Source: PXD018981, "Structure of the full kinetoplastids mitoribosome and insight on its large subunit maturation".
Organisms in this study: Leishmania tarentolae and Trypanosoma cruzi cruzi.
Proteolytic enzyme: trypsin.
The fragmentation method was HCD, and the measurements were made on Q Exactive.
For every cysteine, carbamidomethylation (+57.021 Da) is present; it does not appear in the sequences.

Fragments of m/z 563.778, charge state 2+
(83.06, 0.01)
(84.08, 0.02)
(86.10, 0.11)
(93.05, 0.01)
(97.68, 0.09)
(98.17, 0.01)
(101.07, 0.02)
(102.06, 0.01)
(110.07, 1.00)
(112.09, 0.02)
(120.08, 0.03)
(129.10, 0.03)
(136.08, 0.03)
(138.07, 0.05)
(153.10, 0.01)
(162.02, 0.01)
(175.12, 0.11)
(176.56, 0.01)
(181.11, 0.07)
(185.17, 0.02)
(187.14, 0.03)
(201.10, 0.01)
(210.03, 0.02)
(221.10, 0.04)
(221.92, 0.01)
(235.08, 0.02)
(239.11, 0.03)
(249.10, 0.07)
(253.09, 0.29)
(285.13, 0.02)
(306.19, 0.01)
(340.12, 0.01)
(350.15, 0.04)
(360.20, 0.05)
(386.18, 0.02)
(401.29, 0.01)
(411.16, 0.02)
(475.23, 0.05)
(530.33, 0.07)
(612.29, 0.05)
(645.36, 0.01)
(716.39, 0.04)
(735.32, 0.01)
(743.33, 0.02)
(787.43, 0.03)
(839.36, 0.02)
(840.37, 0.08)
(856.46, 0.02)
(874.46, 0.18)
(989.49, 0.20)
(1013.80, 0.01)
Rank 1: HDSAADELLR - 99%
Share of listed intensity explained: 68%
Backbone bonds with an ion: 9 of 9
Protein: Uncharacterized protein (LtaPh_3549900, A0A640KU21)
Residues: 400-409
Precursor neutral mass: 1125.541 Da
Fragment matches:
(83.06, 0.01) "n/a"
(84.08, 0.02) "n/a"
(86.10, 0.11) "Imm-L/I"
(93.05, 0.01) "n/a"
(97.68, 0.09) "n/a"
(98.17, 0.01) "n/a"
(101.07, 0.02) "n/a"
(102.06, 0.01) "Imm-E"
(110.07, 1.00) "Imm-H"
(112.09, 0.02) "Imm-R-NH3"
(120.08, 0.03) "n/a"
(129.10, 0.03) "n/a"
(136.08, 0.03) "n/a"
(138.07, 0.05) "n/a"
(153.10, 0.01) "n/a"
(162.02, 0.01) "n/a"
(175.12, 0.11) "y1"
(176.56, 0.01) "n/a"
(181.11, 0.07) "n/a"
(185.17, 0.02) "n/a"
(187.14, 0.03) "n/a"
(201.10, 0.01) "n/a"
(210.03, 0.02) "n/a"
(221.10, 0.04) "n/a"
(221.92, 0.01) "n/a"
(235.08, 0.02) "b2-H2O"
(239.11, 0.03) "n/a"
(249.10, 0.07) "n/a"
(253.09, 0.29) "b2"
(285.13, 0.02) "n/a"
(306.19, 0.01) "n/a"
(340.12, 0.01) "b3"
(350.15, 0.04) "n/a"
(360.20, 0.05) "n/a"
(386.18, 0.02) "n/a"
(401.29, 0.01) "y3"
(411.16, 0.02) "b4"
(475.23, 0.05) "n/a"
(530.33, 0.07) "y4"
(612.29, 0.05) "n/a"
(645.36, 0.01) "y5"
(716.39, 0.04) "y6"
(735.32, 0.01) "n/a"
(743.33, 0.02) "n/a"
(787.43, 0.03) "y7"
(839.36, 0.02) "b8"
(840.37, 0.08) "n/a"
(856.46, 0.02) "n/a"
(874.46, 0.18) "y8"
(989.49, 0.20) "y9"
(1013.80, 0.01) "n/a"